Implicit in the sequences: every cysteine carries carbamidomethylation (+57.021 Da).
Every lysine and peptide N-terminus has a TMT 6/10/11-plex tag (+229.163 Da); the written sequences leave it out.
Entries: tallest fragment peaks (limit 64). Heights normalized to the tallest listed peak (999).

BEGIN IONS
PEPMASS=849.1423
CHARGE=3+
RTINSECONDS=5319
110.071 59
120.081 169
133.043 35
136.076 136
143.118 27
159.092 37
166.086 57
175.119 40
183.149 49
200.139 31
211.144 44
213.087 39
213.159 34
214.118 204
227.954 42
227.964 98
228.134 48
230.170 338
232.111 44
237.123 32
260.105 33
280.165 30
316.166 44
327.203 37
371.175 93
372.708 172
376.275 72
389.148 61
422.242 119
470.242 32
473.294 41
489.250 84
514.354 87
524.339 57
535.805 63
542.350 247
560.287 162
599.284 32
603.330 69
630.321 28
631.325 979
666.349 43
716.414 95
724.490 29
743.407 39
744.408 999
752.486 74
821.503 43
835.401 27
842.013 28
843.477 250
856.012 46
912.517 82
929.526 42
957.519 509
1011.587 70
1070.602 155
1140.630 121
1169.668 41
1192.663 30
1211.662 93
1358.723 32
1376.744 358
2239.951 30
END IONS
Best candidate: SGDAAIVNLVPSKPLCVEAF (almost certain, 99%)
PTMs: only the fixed ones
Elemental formula: C109[13C]8H191N25[15N]2O33S
Calculated mass: 2544.4027 Da
Bonds covered: 12 of 19
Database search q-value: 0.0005
Species: Drosophila melanogaster
Observed mass: 2544.405 Da
Termini: one end was not made by the enzyme
Order taken from the database: S1-D3, P11-S12, P14-E18
Assigned peaks: b(6) = 744.408, b(5) = 631.325, b(8) = 957.519, y(10) = 1376.744, cleaved tag = 230.170, b(7) = 843.477, internal-PSK = 542.350, internal-VN = 214.118, imm(F) = 120.081, b(4) = 560.287, b(9) = 1070.602, a(6) = 716.414, internal-PLC = 371.175, b(3) = 489.250, internal-PSKPLC = 912.517, internal-PSKPL = 752.486, a(5) = 603.330, internal-CVE = 389.148, internal-PSK-H2O = 524.339, y(1) = 166.086, internal-PL-CO = 183.149, internal-NL = 228.134, b(13)^2 = 856.012, internal-PL = 211.144, internal-CV-CO = 232.111, a(8) = 929.526, b(10) = 1169.668, internal-IVN = 327.203, imm(C(cam)) = 133.043, internal-IV = 213.159, internal-CV = 260.105, internal-PLCVE = 599.284, internal-PLCV = 470.242, y(10)-H2O = 1358.723, y(2) = 237.123, internal-NL-CO = 200.139, y(8) = 1192.663, y(7) = 835.401

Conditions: In terms of species, the sample is from Drosophila melanogaster. Experimental condition: material: embryos; time: 18-24 h after egg laying; extract: anti-HA immunoprecipitation; mixed conditions: BRWD3-HA IP and Oregon-R control IP, 3 replicates each. Proteins were subjected to digestion with trypsin. The spectra come from Orbitrap Fusion, and fragmentation was by HCD.